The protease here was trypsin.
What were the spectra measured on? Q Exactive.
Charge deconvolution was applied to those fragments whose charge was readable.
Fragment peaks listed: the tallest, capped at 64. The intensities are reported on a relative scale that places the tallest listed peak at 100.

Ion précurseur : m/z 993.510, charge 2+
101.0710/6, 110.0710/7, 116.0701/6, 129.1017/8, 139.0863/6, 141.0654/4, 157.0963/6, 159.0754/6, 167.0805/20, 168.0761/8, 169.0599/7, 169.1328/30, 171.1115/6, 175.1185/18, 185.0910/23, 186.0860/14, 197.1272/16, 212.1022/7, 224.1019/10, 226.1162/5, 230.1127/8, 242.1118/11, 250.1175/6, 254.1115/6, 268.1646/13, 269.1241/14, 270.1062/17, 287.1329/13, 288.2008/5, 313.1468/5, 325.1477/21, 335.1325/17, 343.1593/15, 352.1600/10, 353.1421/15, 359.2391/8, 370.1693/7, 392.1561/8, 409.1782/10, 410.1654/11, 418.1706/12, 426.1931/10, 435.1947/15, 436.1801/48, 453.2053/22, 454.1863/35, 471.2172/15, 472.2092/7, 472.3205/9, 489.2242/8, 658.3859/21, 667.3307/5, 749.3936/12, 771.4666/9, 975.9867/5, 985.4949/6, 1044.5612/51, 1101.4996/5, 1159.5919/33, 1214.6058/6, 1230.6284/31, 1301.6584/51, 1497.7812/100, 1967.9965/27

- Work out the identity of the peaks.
  175.12 → y_1 +R
288.20 → y_2 +I
359.24 → y_3 +A
472.32 → y_4 +L
658.39 → y_6 +GE
771.47 → y_7 +I
1044.56 → y_10 +GSE
1159.59 → y_11 +D
1230.63 → y_12 +A
1301.66 → y_13 +A
1497.78 → y_15 +PV
749.39 → y_15 2+
186.09 → b_2 +QG
287.13 → b_3 +T
489.22 → b_5 +TT
168.08 → b_2-H2O
169.06 → b_2-NH3
269.12 → b_3-H2O
270.11 → b_3-NH3
370.17 → b_4-H2O
471.22 → b_5-H2O
667.33 → b_7-H2O
101.07 → a_1
141.07 → internal GT-H2O
159.08 → internal GT
169.13 → internal PV-CO
171.11 → internal VA
197.13 → internal PV
268.16 → internal PVA

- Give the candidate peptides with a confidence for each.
  QGTTTPVAADGSEIGELAIR (prob. 0.99)